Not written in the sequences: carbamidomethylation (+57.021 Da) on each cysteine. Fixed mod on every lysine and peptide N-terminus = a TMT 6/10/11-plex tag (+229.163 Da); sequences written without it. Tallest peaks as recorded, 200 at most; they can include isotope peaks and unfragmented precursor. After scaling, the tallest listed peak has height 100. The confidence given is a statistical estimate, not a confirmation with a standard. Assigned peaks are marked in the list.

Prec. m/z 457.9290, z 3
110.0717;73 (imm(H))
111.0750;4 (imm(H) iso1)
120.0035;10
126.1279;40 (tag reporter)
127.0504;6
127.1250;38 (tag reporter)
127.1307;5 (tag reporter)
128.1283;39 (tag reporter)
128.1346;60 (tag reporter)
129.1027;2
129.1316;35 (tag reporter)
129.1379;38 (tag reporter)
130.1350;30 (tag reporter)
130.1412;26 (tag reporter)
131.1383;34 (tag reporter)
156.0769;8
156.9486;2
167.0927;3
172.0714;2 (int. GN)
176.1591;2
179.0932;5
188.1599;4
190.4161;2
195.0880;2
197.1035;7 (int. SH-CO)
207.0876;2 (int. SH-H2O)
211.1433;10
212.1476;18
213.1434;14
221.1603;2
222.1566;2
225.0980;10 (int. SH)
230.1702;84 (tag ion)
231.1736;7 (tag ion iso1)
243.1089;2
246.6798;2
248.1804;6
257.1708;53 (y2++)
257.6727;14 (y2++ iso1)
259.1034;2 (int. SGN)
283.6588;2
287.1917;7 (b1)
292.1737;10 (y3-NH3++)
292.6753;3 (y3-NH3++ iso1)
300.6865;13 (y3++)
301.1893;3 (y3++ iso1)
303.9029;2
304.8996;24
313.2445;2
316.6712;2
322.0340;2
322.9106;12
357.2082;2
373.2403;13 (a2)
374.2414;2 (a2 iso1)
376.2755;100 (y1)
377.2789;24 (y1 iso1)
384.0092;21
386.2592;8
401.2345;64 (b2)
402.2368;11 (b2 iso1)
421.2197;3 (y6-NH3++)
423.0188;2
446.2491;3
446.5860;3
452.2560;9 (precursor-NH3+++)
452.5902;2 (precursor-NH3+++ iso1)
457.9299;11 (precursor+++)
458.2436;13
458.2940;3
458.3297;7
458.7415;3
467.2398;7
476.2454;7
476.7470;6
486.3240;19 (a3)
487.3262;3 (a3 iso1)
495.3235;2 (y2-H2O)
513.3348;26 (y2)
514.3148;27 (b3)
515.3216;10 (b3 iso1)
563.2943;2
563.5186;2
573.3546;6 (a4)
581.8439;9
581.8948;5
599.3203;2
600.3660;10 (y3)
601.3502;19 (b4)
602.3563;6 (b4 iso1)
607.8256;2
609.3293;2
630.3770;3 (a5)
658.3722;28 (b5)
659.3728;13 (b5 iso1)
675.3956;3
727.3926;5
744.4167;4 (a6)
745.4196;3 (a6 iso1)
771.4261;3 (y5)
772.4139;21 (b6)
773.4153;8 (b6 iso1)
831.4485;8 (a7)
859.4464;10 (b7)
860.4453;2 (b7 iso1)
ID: GNLSGNSHK (very high)
Chemical formula: C52[13C]8H100N16[15N]2O18
Monoisotopic mass: 1370.7672 Da
Precursor error: -1.5 ppm
Matched intensity: 81%
Backbone bonds with an ion: 8 of 8
Protein match: Arginine/serine-rich protein PNISR (Pnisr, A2AJT4)
Protein's organism: Mus musculus
Measured neutral mass: 1370.765 Da
Residues the ladder does not order: none

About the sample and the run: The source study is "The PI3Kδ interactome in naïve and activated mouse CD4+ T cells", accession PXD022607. The sample originates from Mus musculus. Sample details: material: CD4+ T cell blasts; extract: streptavidin affinity purification; mixed: p110δ-AviTag vs control pull-down, unstimulated vs TCR-stimulated. Proteolysis was carried out with trypsin. Instrument: Q Exactive Plus (fragmentation by HCD).